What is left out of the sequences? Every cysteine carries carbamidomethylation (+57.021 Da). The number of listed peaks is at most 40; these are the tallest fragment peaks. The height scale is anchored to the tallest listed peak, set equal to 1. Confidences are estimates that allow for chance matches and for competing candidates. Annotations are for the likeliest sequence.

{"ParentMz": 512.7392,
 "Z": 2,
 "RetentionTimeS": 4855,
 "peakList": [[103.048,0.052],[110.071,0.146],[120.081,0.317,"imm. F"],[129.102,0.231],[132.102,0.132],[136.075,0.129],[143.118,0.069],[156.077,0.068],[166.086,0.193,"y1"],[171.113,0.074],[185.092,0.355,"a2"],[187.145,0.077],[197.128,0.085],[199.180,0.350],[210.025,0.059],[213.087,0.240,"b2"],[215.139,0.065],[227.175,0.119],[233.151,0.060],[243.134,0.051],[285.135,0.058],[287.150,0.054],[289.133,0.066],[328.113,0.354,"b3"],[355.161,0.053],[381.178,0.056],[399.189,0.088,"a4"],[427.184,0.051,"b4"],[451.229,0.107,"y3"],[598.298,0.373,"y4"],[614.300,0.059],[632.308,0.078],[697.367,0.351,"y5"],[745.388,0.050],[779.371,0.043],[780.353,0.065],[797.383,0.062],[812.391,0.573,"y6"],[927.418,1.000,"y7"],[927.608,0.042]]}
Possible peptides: {"PDDVFREF": "99%"}
Chemical formula: C47H65N11O15 | Monoisotopic mass: 1023.4662 Da | Matched intensity: 62% | Cleavages seen: 6 of 7 | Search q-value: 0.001 | Protein match: DnaJ homolog subfamily B member 6 (DNAJB6, O75190) | Taxon: Homo sapiens | Observed mass: 1023.464 Da

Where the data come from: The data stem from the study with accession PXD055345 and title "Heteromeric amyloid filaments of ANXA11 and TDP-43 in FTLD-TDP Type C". The sample derives from Homo sapiens. The sample: material: prefrontal cortex, sarkosyl-insoluble filament extract; clinical group: FTLD-TDP type C; extract: sarkosyl-insoluble, chymotrypsin digest; fraction: 1. Proteins were proteolysed with chymotrypsin. Instrument: Q Exactive Plus, HCD.